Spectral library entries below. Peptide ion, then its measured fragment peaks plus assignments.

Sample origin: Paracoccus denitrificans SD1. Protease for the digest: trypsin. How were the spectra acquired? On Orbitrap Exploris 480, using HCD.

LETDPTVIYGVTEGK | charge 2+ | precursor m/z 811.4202
mass:1379.714 | relInt:37 | assignment:y13 / mass:1278.670 | relInt:20 / mass:1163.629 | relInt:99 | assignment:y11 / mass:1145.611 | relInt:3 | assignment:y11-18 / mass:1076.559 | relInt:4 / mass:1067.564 | relInt:4 / mass:1066.579 | relInt:16 | assignment:y10 / mass:965.530 | relInt:27 | assignment:y9
mass:946.480 | relInt:4 / mass:942.486 | relInt:3 / mass:866.460 | relInt:63 | assignment:y8 / mass:851.446 | relInt:4 | assignment:b8-18 / mass:802.917 | relInt:4 | assignment:prec-18^2+ 13C / mass:802.409 | relInt:4 | assignment:prec-18^2+ / mass:793.438 | relInt:3 / mass:756.373 | relInt:5 | assignment:b7
mass:753.378 | relInt:58 | assignment:y7 / mass:738.367 | relInt:3 | assignment:b7-18 / mass:693.353 | relInt:3 / mass:627.331 | relInt:4 / mass:590.311 | relInt:35 | assignment:y6 / mass:582.319 | relInt:47 | assignment:y11^2+ / mass:574.323 | relInt:4 | assignment:int(PTVIY) / mass:573.314 | relInt:4 | assignment:y11-18^2+
mass:533.296 | relInt:3 | assignment:y5 / mass:522.086 | relInt:3 / mass:521.077 | relInt:3 / mass:514.251 | relInt:5 / mass:508.203 | relInt:3 / mass:496.240 | relInt:4 / mass:461.834 | relInt:2 / mass:459.208 | relInt:19 | assignment:b4
mass:441.196 | relInt:12 | assignment:b4-18 / mass:434.224 | relInt:28 | assignment:y4 / mass:413.207 | relInt:3 / mass:411.261 | relInt:9 | assignment:int(PTVI) / mass:397.175 | relInt:3 / mass:395.192 | relInt:4 / mass:344.181 | relInt:12 | assignment:b3 / mass:333.176 | relInt:5 | assignment:y3
mass:329.420 | relInt:3 / mass:329.188 | relInt:3 / mass:328.113 | relInt:4 / mass:326.171 | relInt:4 | assignment:b3-18 / mass:315.166 | relInt:3 | assignment:y3-18 / mass:298.209 | relInt:2 / mass:298.176 | relInt:15 | assignment:int(PTV) / mass:296.125 | relInt:3
mass:280.165 | relInt:9 | assignment:int(PTV-18) / mass:272.172 | relInt:2 / mass:253.370 | relInt:2 / mass:243.134 | relInt:100 | assignment:b2 / mass:227.102 | relInt:2 / mass:225.124 | relInt:3 | assignment:b2-18 / mass:217.082 | relInt:5 | assignment:int(TD) / mass:215.139 | relInt:87 | assignment:a2
mass:213.087 | relInt:4 | assignment:int(DP) / mass:211.364 | relInt:2 / mass:204.134 | relInt:17 | assignment:y2 / mass:201.124 | relInt:3 | assignment:int(TV) / mass:199.108 | relInt:12 | assignment:int(PT) / mass:197.128 | relInt:3 / mass:195.077 | relInt:4 / mass:189.088 | relInt:3 | assignment:int(TD-28)
mass:183.113 | relInt:2 | assignment:int(TV-18) / mass:181.096 | relInt:4 | assignment:int(PT-18) / mass:175.119 | relInt:10 / mass:171.112 | relInt:4 | assignment:int(PT-28) / mass:169.189 | relInt:2 / mass:163.195 | relInt:2 / mass:159.092 | relInt:4 / mass:147.113 | relInt:4 | assignment:y1
mass:136.075 | relInt:4 | assignment:imm Y / mass:129.292 | relInt:4 / mass:129.284 | relInt:2 / mass:129.102 | relInt:11 | assignment:y1-18 / mass:120.080 | relInt:3
How sure: confident

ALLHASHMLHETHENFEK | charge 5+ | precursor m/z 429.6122
mass:1033.459 | relInt:14 | assignment:y8 / mass:904.413 | relInt:14 | assignment:y7 / mass:855.891 | relInt:12 / mass:855.388 | relInt:5 | assignment:y14^2+ / mass:820.372 | relInt:10 | assignment:y13^2+ 13C / mass:819.877 | relInt:9 | assignment:y13^2+ / mass:803.369 | relInt:8 | assignment:y6 / mass:776.853 | relInt:4
mass:712.812 | relInt:8 / mass:708.320 | relInt:14 / mass:707.827 | relInt:17 | assignment:y11^2+ / mass:703.813 | relInt:4 / mass:677.318 | relInt:16 / mass:666.307 | relInt:18 | assignment:y5 / mass:649.314 | relInt:4 / mass:648.301 | relInt:5 | assignment:y5-18
mass:647.322 | relInt:4 / mass:645.367 | relInt:17 / mass:644.367 | relInt:5 / mass:642.306 | relInt:13 | assignment:y10^2+ / mass:633.801 | relInt:4 / mass:616.281 | relInt:40 | assignment:y15^3+ / mass:610.610 | relInt:12 / mass:610.274 | relInt:4
mass:587.350 | relInt:100 / mass:585.763 | relInt:45 | assignment:y9^2+ / mass:577.260 | relInt:11 / mass:570.596 | relInt:38 | assignment:y14^3+ / mass:564.590 | relInt:7 / mass:564.235 | relInt:4 / mass:550.933 | relInt:4 / mass:547.256 | relInt:11
mass:546.913 | relInt:8 | assignment:y13^3+ / mass:546.279 | relInt:10 / mass:540.263 | relInt:3 / mass:537.263 | relInt:19 | assignment:y4 / mass:522.738 | relInt:5 / mass:519.507 | relInt:9 / mass:519.255 | relInt:12 | assignment:y4-18 / mass:519.005 | relInt:8
mass:517.906 | relInt:19 | assignment:y12^3+ / mass:515.233 | relInt:10 / mass:513.571 | relInt:10 / mass:513.237 | relInt:4 / mass:508.735 | relInt:8 / mass:508.228 | relInt:4 | assignment:y8-18^2+ / mass:490.983 | relInt:32 / mass:490.733 | relInt:26
mass:486.730 | relInt:4 / mass:486.482 | relInt:4 / mass:484.252 | relInt:4 / mass:475.543 | relInt:17 / mass:474.267 | relInt:57 / mass:472.215 | relInt:13 | assignment:y11^3+ / mass:462.713 | relInt:60 / mass:462.462 | relInt:48
mass:458.460 | relInt:5 / mass:457.957 | relInt:4 / mass:452.711 | relInt:13 | assignment:y7^2+ / mass:434.192 | relInt:4 / mass:433.195 | relInt:10 | assignment:int(HASH) / mass:423.224 | relInt:9 | assignment:y3 / mass:407.692 | relInt:11 / mass:402.189 | relInt:8 | assignment:y6^2+
mass:393.696 | relInt:4 / mass:390.843 | relInt:10 | assignment:y9^3+ / mass:385.182 | relInt:8 / mass:364.236 | relInt:8 | assignment:int(LLH) / mass:359.028 | relInt:87 / mass:341.019 | relInt:9 / mass:339.163 | relInt:13 / mass:322.187 | relInt:4 | assignment:int(LHA)
mass:316.187 | relInt:5 / mass:296.134 | relInt:8 | assignment:int(HAS) / mass:288.203 | relInt:15 / mass:282.620 | relInt:4 / mass:276.154 | relInt:7 | assignment:y2 / mass:273.643 | relInt:4 / mass:272.124 | relInt:34 / mass:267.109 | relInt:11
mass:259.645 | relInt:4 / mass:258.144 | relInt:16 | assignment:y2-18 / mass:251.150 | relInt:41 / mass:244.129 | relInt:13 / mass:240.135 | relInt:5 / mass:239.113 | relInt:4 / mass:234.124 | relInt:20 / mass:223.155 | relInt:16
mass:217.100 | relInt:4 / mass:209.103 | relInt:15 / mass:203.103 | relInt:4 / mass:199.180 | relInt:23 / mass:185.164 | relInt:14 / mass:185.129 | relInt:19 | assignment:b2 / mass:175.119 | relInt:9 / mass:173.056 | relInt:9
mass:166.061 | relInt:21 / mass:157.146 | relInt:4 / mass:157.134 | relInt:74 | assignment:a2 / mass:149.045 | relInt:10
How sure: confident

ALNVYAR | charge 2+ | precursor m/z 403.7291
mass:643.389 | relInt:22 / mass:637.325 | relInt:2 / mass:626.363 | relInt:8 / mass:622.331 | relInt:8 | assignment:y5 / mass:609.337 | relInt:5 / mass:605.305 | relInt:1 | assignment:y5-17 / mass:581.266 | relInt:4 / mass:575.295 | relInt:2
mass:529.346 | relInt:23 / mass:514.299 | relInt:2 / mass:512.321 | relInt:4 / mass:511.333 | relInt:2 / mass:508.286 | relInt:1 | assignment:y4 / mass:488.303 | relInt:2 / mass:487.297 | relInt:2 / mass:476.221 | relInt:1
mass:457.210 | relInt:2 / mass:409.219 | relInt:2 | assignment:y3 / mass:406.172 | relInt:2 / mass:401.287 | relInt:11 / mass:395.214 | relInt:2 | assignment:prec-17^2+ / mass:389.145 | relInt:2 / mass:386.705 | relInt:1 / mass:371.229 | relInt:3
mass:305.172 | relInt:2 / mass:304.678 | relInt:2 / mass:298.189 | relInt:1 / mass:288.203 | relInt:14 / mass:284.166 | relInt:1 / mass:278.113 | relInt:6 / mass:271.177 | relInt:1 | assignment:a3 / mass:261.087 | relInt:6
mass:257.653 | relInt:2 / mass:256.171 | relInt:2 / mass:250.118 | relInt:3 / mass:243.108 | relInt:3 / mass:233.092 | relInt:11 / mass:231.098 | relInt:1 / mass:203.102 | relInt:2 / mass:199.181 | relInt:3
mass:191.082 | relInt:1 / mass:185.165 | relInt:2 / mass:185.128 | relInt:3 | assignment:b2 / mass:181.097 | relInt:2 / mass:175.119 | relInt:23 | assignment:y1 / mass:158.093 | relInt:1 | assignment:y1-17 / mass:157.133 | relInt:9 | assignment:a2 / mass:147.044 | relInt:5
mass:136.076 | relInt:100 | assignment:imm Y / mass:129.102 | relInt:2 / mass:120.081 | relInt:2 / mass:110.072 | relInt:1 / mass:101.071 | relInt:6 / mass:87.056 | relInt:3 | assignment:imm N / mass:86.097 | relInt:25 | assignment:imm L/I / mass:84.045 | relInt:2
mass:74.061 | relInt:6 / mass:72.082 | relInt:5 | assignment:imm V / mass:70.066 | relInt:4 / mass:69.420 | relInt:1
How sure: probable

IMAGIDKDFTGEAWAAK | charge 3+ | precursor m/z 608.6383
mass:1433.670 | relInt:1 / mass:1362.642 | relInt:3 / mass:1338.628 | relInt:7 | assignment:y12 / mass:1291.603 | relInt:4 / mass:1236.566 | relInt:3 / mass:1234.589 | relInt:1 / mass:1223.608 | relInt:6 | assignment:y11 / mass:1105.514 | relInt:8
mass:1095.510 | relInt:25 | assignment:y10 / mass:1078.501 | relInt:2 / mass:1034.475 | relInt:5 / mass:1006.469 | relInt:3 / mass:980.481 | relInt:16 | assignment:y9 / mass:972.462 | relInt:1 / mass:963.451 | relInt:1 | assignment:y9-17 / mass:935.420 | relInt:1
mass:913.552 | relInt:2 / mass:878.402 | relInt:1 / mass:855.911 | relInt:21 | assignment:y16^2+ / mass:855.468 | relInt:2 / mass:848.416 | relInt:3 / mass:847.406 | relInt:1 / mass:844.422 | relInt:3 | assignment:b8 / mass:833.414 | relInt:17 | assignment:y8
mass:830.404 | relInt:1 / mass:814.479 | relInt:7 / mass:790.392 | relInt:57 | assignment:y15^2+ / mass:782.379 | relInt:2 / mass:781.386 | relInt:6 | assignment:y15-18^2+ / mass:772.881 | relInt:1 / mass:754.873 | relInt:18 | assignment:y14^2+ / mass:747.362 | relInt:6
mass:745.873 | relInt:2 | assignment:y14-18^2+ / mass:743.449 | relInt:2 / mass:732.366 | relInt:21 | assignment:y7 / mass:731.343 | relInt:3 / mass:726.363 | relInt:4 | assignment:y13^2+ / mass:719.377 | relInt:1 / mass:675.342 | relInt:4 | assignment:y6 / mass:669.819 | relInt:13 | assignment:y12^2+
mass:659.346 | relInt:1 / mass:646.304 | relInt:3 / mass:614.400 | relInt:2 / mass:612.304 | relInt:9 | assignment:y11^2+ / mass:600.299 | relInt:8 / mass:586.262 | relInt:1 / mass:583.275 | relInt:1 / mass:582.290 | relInt:3
mass:553.270 | relInt:2 / mass:546.304 | relInt:13 | assignment:y5 / mass:529.259 | relInt:3 / mass:517.742 | relInt:1 / mass:488.217 | relInt:1 / mass:485.271 | relInt:2 / mass:475.266 | relInt:11 | assignment:y4 / mass:428.239 | relInt:1
mass:373.190 | relInt:3 | assignment:b4 / mass:359.154 | relInt:4 | assignment:int(DKD) / mass:357.177 | relInt:9 | assignment:int(AGID) / mass:345.195 | relInt:5 | assignment:a4 / mass:329.160 | relInt:3 | assignment:int(AWA) / mass:316.169 | relInt:3 | assignment:b3 / mass:289.187 | relInt:20 | assignment:y3 / mass:286.139 | relInt:3 | assignment:int(GID)
mass:260.106 | relInt:7 | assignment:int(MAG) / mass:258.123 | relInt:3 | assignment:int(AW) / mass:245.132 | relInt:30 | assignment:b2 / mass:244.129 | relInt:14 | assignment:int(DK) / mass:242.149 | relInt:5 | assignment:int(AGI) / mass:229.119 | relInt:1 | assignment:int(ID) / mass:228.105 | relInt:2 / mass:227.115 | relInt:3
mass:226.119 | relInt:10 / mass:219.132 | relInt:2 / mass:218.149 | relInt:15 | assignment:y2 / mass:217.137 | relInt:100 | assignment:a2 / mass:209.091 | relInt:2 / mass:203.085 | relInt:5 | assignment:int(MA) / mass:200.139 | relInt:4 | assignment:y2-18 / mass:197.129 | relInt:3
mass:175.119 | relInt:3 / mass:175.090 | relInt:4 | assignment:int(MA-28) / mass:172.116 | relInt:3 / mass:171.113 | relInt:3 | assignment:int(GI) / mass:169.133 | relInt:83 / mass:159.092 | relInt:17 | assignment:imm W / mass:147.113 | relInt:13 | assignment:y1 / mass:143.118 | relInt:4 | assignment:int(GI-28)
mass:141.066 | relInt:1 / mass:130.086 | relInt:8 | assignment:y1-17 / mass:130.065 | relInt:7 / mass:129.102 | relInt:25 | assignment:y1-18 / mass:129.066 | relInt:1 | assignment:int(AG)
How sure: confident

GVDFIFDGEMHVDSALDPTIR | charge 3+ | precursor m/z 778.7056
mass:1802.859 | relInt:1 / mass:1692.715 | relInt:4 / mass:1655.775 | relInt:2 | assignment:y15 / mass:1578.703 | relInt:2 / mass:1577.697 | relInt:1 / mass:1431.611 | relInt:4 / mass:1430.637 | relInt:6 / mass:1354.683 | relInt:3 | assignment:y12
mass:1317.541 | relInt:22 / mass:1236.593 | relInt:1 / mass:1223.637 | relInt:13 | assignment:y11 / mass:1202.515 | relInt:2 / mass:1170.467 | relInt:9 / mass:1121.569 | relInt:2 / mass:1089.498 | relInt:5 / mass:1086.579 | relInt:21 | assignment:y10
mass:1055.443 | relInt:6 / mass:1032.001 | relInt:6 | assignment:y18^2+ / mass:1029.952 | relInt:6 / mass:1020.953 | relInt:2 / mass:1017.520 | relInt:1 / mass:1008.488 | relInt:12 / mass:1007.934 | relInt:1 / mass:999.440 | relInt:1
mass:987.509 | relInt:35 | assignment:y9 / mass:958.465 | relInt:19 | assignment:y17^2+ / mass:937.454 | relInt:16 / mass:931.351 | relInt:4 / mass:929.420 | relInt:2 / mass:901.922 | relInt:77 | assignment:y16^2+ / mass:892.914 | relInt:10 | assignment:y16-18^2+ / mass:887.489 | relInt:4
mass:880.433 | relInt:4 / mass:872.863 | relInt:2 / mass:872.483 | relInt:12 | assignment:y8 / mass:830.351 | relInt:3 / mass:828.387 | relInt:36 | assignment:y15^2+ / mass:819.382 | relInt:3 | assignment:y15-18^2+ / mass:816.332 | relInt:9 / mass:805.379 | relInt:3
mass:788.340 | relInt:3 / mass:785.448 | relInt:4 | assignment:y7 / mass:784.289 | relInt:1 / mass:774.398 | relInt:4 / mass:773.009 | relInt:6 / mass:770.875 | relInt:16 | assignment:y14^2+ / mass:742.361 | relInt:2 | assignment:y13^2+ / mass:738.342 | relInt:1
mass:733.364 | relInt:7 | assignment:y13-18^2+ / mass:717.263 | relInt:9 / mass:714.417 | relInt:5 | assignment:y6 / mass:711.390 | relInt:3 / mass:699.256 | relInt:1 / mass:689.269 | relInt:3 / mass:677.841 | relInt:6 | assignment:y12^2+ / mass:669.261 | relInt:5
mass:662.329 | relInt:3 / mass:619.269 | relInt:1 / mass:612.323 | relInt:10 | assignment:y11^2+ / mass:601.332 | relInt:6 | assignment:y5 / mass:588.311 | relInt:4 / mass:580.201 | relInt:2 / mass:570.197 | relInt:5 / mass:563.258 | relInt:5
mass:554.239 | relInt:1 / mass:532.276 | relInt:7 | assignment:b5 / mass:504.281 | relInt:8 | assignment:a5 / mass:487.244 | relInt:1 / mass:486.304 | relInt:100 | assignment:y4 / mass:469.280 | relInt:1 | assignment:y4-17 / mass:459.262 | relInt:1 / mass:455.171 | relInt:2 | assignment:int(GEMH)
mass:449.165 | relInt:2 | assignment:int(FDGE) / mass:435.150 | relInt:3 / mass:433.205 | relInt:9 | assignment:int(IFDG) / mass:430.232 | relInt:1 / mass:419.191 | relInt:22 | assignment:b4 / mass:391.197 | relInt:25 | assignment:a4 / mass:385.208 | relInt:2 / mass:376.186 | relInt:8 | assignment:int(DFI)
mass:374.172 | relInt:5 / mass:340.186 | relInt:5 / mass:320.124 | relInt:3 | assignment:int(FDG) / mass:302.097 | relInt:3 | assignment:int(DGE) / mass:272.124 | relInt:47 | assignment:b3 / mass:269.105 | relInt:2 | assignment:int(MH) / mass:263.102 | relInt:19 | assignment:int(DF) / mass:261.159 | relInt:5 | assignment:int(FI)
mass:259.144 | relInt:3 / mass:249.124 | relInt:5 / mass:237.134 | relInt:2 | assignment:int(HV) / mass:235.107 | relInt:17 | assignment:int(DF-28) / mass:234.124 | relInt:1 / mass:233.165 | relInt:12 | assignment:int(FI-28) / mass:225.159 | relInt:2 / mass:205.096 | relInt:1
mass:201.123 | relInt:2 / mass:200.139 | relInt:1 / mass:183.112 | relInt:1 / mass:175.119 | relInt:14 | assignment:y1
How sure: confident